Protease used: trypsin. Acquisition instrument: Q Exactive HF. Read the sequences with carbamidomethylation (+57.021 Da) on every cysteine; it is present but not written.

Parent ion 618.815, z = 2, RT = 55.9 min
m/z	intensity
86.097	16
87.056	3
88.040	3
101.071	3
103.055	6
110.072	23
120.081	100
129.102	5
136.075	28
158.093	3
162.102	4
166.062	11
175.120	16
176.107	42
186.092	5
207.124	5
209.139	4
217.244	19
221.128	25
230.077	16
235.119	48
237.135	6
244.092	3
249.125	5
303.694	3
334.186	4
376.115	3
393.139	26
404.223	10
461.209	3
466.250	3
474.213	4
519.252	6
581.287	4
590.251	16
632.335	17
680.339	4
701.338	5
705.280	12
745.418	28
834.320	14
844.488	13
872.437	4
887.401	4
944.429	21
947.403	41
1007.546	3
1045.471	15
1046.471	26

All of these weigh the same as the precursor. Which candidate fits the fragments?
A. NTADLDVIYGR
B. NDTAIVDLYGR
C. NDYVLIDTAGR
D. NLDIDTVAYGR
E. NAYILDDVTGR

Answer: C (NDYVLIDTAGR).

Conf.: confident
Peak identities: Imm-L/I = 86.10; a1 = 87.06; Imm-D = 88.04; Imm-Y = 136.08; y1-NH3 = 158.09; y1 = 175.12; b2 = 230.08; b3-NH3 = 376.12; b3 = 393.14; y4 = 404.22; y5 = 519.25; y6 = 632.34; y7 = 745.42; y8 = 844.49; y9 = 1007.55; b10-NH3 = 1045.47